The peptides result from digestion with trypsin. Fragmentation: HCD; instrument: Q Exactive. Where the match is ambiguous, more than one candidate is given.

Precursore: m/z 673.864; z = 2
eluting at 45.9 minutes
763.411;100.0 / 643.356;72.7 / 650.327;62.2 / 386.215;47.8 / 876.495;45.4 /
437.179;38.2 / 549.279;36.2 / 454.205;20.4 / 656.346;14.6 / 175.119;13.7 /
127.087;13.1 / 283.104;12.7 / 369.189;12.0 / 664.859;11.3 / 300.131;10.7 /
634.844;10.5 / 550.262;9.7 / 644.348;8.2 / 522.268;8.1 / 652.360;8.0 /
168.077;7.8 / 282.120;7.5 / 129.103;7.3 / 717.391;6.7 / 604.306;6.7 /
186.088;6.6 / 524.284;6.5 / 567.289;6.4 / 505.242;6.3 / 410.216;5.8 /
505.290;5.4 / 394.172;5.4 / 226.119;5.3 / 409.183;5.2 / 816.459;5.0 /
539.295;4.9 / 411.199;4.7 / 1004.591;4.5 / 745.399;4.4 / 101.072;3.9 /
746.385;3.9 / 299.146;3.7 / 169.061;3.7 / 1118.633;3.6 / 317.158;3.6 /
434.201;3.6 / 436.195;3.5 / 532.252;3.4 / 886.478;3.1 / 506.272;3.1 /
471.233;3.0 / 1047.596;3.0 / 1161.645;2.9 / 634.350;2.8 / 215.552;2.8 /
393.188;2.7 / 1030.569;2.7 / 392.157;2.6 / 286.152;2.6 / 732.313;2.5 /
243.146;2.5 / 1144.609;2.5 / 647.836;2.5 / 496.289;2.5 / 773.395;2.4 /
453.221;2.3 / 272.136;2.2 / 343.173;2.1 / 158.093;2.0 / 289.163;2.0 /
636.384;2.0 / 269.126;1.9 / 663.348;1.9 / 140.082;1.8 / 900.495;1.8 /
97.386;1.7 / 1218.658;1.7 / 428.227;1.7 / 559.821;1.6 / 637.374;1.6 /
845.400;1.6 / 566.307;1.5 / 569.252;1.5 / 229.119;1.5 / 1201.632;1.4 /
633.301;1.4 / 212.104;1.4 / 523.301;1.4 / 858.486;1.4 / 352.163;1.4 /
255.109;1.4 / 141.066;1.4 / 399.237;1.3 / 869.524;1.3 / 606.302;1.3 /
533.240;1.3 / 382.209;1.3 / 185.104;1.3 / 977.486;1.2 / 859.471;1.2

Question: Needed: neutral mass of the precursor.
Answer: The calculation (m/z − 1.00728) × 2 returns 1345.713 Da.

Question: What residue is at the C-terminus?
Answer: Arginine, i.e. R.

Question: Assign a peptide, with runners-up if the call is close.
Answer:
- QGNK[+43.0058]ILTYPNR: probable, 90%

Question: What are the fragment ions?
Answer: 101.072 = a1, 158.093 = a2, 168.077 = b2-H2O, 169.061 = b2-NH3, 175.119 = y1, 186.088 = b2, 212.104 = internal PN, 272.136 = a3, 282.120 = b3-H2O, 283.104 = b3-NH3, 286.152 = internal NK[+43.0058], 289.163 = y2, 300.131 = b3, 317.158 = y5-NH3++, 343.173 = internal GNK[+43.0058], 369.189 = y3-NH3, 382.209 = y6++, 386.215 = y3, 399.237 = internal NK[+43.0058]I, 453.221 = b4-H2O, 454.205 = b4-NH3, 471.233 = b4, 532.252 = y4-NH3, 549.279 = y4, 566.307 = b5-H2O, 567.289 = b5-NH3, 633.301 = y5-NH3, 650.327 = y5, 664.859 = prec-H2O++, 745.399 = y6-H2O, 746.385 = y6-NH3, 763.411 = y6, 858.486 = y7-H2O, 859.471 = y7-NH3, 876.495 = y7, 1030.569 = y8-NH3, 1047.596 = y8, 1144.609 = y9-NH3, 1161.645 = y9, 1201.632 = y10-NH3, 1218.658 = y10

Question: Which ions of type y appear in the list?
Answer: y1, y2, y3, y4, y5, y6, y7, y8, y9 and y10.